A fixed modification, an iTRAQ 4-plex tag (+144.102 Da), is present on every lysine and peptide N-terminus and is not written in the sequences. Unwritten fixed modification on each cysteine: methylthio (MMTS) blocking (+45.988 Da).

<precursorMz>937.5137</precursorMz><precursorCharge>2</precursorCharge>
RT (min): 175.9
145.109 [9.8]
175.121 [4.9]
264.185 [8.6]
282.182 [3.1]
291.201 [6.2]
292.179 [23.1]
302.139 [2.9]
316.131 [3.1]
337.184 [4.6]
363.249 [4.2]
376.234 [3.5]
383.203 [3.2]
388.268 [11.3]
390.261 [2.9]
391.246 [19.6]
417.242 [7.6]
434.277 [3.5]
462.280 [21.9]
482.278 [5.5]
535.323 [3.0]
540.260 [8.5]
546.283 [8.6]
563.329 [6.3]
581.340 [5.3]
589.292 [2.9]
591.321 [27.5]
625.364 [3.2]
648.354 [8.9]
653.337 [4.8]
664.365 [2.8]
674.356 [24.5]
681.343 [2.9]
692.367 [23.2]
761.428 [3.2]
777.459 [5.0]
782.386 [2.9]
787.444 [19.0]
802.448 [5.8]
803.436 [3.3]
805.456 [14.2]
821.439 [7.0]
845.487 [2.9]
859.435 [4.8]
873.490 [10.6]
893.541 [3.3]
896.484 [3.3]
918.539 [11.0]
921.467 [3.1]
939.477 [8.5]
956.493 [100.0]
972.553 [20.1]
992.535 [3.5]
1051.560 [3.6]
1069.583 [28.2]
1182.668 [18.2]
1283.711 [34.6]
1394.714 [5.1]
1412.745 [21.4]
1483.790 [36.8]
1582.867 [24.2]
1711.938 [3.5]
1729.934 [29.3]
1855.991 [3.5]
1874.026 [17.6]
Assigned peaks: 175.121 = y(1) +R, 417.242 = y(3) +LE, 546.283 = y(4) +E, 859.435 = y(7) +ALE, 956.493 = y(8) +P, 1069.583 = y(9) +I, 1182.668 = y(10) +L, 1283.711 = y(11) +T, 1412.745 = y(12) +E, 1483.790 = y(13) +A, 1582.867 = y(14) +V, 292.179 = b(1) +F, 391.246 = b(2) +V, 462.280 = b(3) +A, 591.321 = b(4) +E, 692.367 = b(5) +T, 805.456 = b(6) +L, 918.539 = b(7) +I, 939.477 = y(8)-NH3, 1051.560 = y(9)-H2O, 674.356 = b(5)-H2O, 787.444 = b(6)-H2O, 264.185 = a(1), 363.249 = a(2), 434.277 = a(3), 563.329 = a(4), 777.459 = a(6), 1874.026 = precursor, 282.182 = int(IPA), 540.260 = int(PALEE), 145.109 = tag ion
Putative peptide: FVAETLIPALEELER
ID confidence: 99%
Chemical formula: C83[13C]3H140N19[15N]O26; Error: -10.1 ppm; Intensity explained: 75%; Bonds covered: 11 of 14; Taxon: Acidithiobacillus ferrooxidans; Neutral mass: 1873.013 Da

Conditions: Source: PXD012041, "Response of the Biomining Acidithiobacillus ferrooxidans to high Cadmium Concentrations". The analysed material came from Acidithiobacillus ferrooxidans ATCC 53993. Conditions of this sample: strain: ATCC 53993; material: cells; itraq mix: control (114), adapted to 100 mM CdSO4 (115), 60 min shock in 75 mM CdSO4 (116). Digestion was done with trypsin. Data acquired on TripleTOF 5600.